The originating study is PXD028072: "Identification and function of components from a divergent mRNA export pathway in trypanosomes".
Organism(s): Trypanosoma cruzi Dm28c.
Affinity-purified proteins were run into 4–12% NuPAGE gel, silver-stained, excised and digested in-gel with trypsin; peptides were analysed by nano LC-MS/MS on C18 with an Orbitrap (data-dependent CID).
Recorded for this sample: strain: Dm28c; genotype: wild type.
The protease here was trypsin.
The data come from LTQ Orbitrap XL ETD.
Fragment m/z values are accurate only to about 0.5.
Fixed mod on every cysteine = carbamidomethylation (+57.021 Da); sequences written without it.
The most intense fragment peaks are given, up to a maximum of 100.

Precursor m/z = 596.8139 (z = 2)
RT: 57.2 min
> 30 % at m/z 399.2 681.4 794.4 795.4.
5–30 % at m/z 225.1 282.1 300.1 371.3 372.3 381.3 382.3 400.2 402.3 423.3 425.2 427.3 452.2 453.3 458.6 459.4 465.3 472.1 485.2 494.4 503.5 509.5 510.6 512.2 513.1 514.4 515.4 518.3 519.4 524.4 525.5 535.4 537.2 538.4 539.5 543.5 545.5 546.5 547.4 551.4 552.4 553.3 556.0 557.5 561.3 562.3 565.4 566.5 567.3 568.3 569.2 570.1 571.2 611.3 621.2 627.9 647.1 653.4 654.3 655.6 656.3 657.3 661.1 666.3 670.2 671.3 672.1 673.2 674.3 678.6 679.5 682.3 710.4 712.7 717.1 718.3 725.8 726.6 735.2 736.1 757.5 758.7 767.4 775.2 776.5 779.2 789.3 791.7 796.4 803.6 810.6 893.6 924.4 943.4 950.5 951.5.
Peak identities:
- y4, 518.3
- y5, 681.4
- y6, 794.4
- y7, 893.6
- y8, 950.5
- b3, 300.1
- b4, 399.2
- b5, 512.2
- b2-H2O, 225.1
- b3-H2O, 282.1
- b4-H2O, 381.3
- b5-H2O, 494.4
- b6-H2O, 657.3
- a4, 371.3
- b4 13C, 400.2
- y5 13C, 682.3
- y6 13C, 795.4
- y8 13C, 951.5
Candidate: (+42.01)-ISGVIYDEVR, 0.80 or something unlisted, 0.20